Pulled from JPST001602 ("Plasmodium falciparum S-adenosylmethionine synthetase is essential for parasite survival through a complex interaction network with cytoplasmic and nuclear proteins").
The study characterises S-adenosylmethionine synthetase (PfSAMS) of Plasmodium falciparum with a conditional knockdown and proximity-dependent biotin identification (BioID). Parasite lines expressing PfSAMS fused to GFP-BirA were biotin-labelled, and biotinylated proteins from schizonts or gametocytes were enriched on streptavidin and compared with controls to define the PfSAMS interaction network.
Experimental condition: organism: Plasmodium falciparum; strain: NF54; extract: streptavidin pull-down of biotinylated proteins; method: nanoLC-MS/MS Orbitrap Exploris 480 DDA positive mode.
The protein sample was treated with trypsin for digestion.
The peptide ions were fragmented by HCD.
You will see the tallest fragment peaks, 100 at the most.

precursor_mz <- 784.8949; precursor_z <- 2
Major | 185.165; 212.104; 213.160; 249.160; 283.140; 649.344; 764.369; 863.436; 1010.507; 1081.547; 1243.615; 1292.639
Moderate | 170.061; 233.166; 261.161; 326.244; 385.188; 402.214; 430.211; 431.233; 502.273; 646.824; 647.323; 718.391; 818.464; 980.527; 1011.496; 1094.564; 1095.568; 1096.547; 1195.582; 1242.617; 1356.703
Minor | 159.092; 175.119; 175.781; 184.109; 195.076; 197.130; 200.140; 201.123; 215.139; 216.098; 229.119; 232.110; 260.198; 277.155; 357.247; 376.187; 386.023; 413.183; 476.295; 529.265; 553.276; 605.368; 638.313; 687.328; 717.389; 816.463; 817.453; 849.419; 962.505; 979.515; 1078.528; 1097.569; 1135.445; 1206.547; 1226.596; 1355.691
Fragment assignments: [(175.119, "y1"), (431.233, "y4"), (502.273, "y5"), (649.344, "y6"), (764.369, "y7"), (863.436, "y8"), (1010.507, "y9"), (1081.547, "y10"), (1195.582, "y11"), (1292.639, "y12"), (646.824, "y12++"), (277.155, "b2"), (638.313, "y12-NH3++"), (249.160, "a2"), (283.140, "int PNA"), (430.211, "int PNAF"), (647.323, "y12++ iso1")]
Candidate: YIPNAFVDFAANAR (0.90)
PTMs: none; Elemental formula: C73H105N19O20; Precursor mass error: -2.0 ppm; Matched intensity: 41%; Bond coverage: 10 of 13; Precursor neutral mass: 1567.775 Da; Stretches of unproven order: Y1-I2, A11-A13
Probable second peptide in the scan: LVIFDYVNQNTIK/2 at m/z 783.93, with b2 213.160, y2 260.198, b3 326.244, y6 717.389, y7 816.463, y8 979.515